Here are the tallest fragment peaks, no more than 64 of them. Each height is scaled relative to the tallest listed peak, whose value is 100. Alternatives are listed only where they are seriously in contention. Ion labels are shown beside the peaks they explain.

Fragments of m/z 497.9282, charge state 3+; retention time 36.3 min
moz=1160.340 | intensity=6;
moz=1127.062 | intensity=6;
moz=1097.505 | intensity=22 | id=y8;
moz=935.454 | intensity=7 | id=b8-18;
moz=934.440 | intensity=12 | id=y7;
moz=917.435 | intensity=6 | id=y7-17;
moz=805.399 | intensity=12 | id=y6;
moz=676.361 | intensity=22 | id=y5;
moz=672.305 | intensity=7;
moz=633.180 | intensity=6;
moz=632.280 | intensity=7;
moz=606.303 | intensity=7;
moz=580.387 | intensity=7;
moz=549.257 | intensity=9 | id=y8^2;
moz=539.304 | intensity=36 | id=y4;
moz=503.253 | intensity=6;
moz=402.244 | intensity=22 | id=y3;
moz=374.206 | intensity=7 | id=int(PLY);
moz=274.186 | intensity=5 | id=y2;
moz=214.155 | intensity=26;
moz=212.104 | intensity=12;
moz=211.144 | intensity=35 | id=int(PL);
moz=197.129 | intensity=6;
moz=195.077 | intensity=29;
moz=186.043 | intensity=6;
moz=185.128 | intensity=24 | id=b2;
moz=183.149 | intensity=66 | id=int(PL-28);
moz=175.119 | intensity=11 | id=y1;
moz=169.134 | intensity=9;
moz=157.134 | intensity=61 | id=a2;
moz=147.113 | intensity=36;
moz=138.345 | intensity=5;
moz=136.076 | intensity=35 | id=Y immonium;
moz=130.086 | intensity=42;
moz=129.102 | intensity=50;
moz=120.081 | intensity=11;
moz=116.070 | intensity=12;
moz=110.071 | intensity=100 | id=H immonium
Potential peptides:
- IAPLYEEHHQVR [55%]
- IAPIYEEHHQVR [45%]
The sequence fits with Ile and with Leu.

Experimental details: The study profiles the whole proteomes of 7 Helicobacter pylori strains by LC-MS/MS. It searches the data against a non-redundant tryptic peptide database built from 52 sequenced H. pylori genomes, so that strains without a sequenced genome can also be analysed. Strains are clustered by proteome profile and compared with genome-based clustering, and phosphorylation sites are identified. The enzyme used for digestion was trypsin.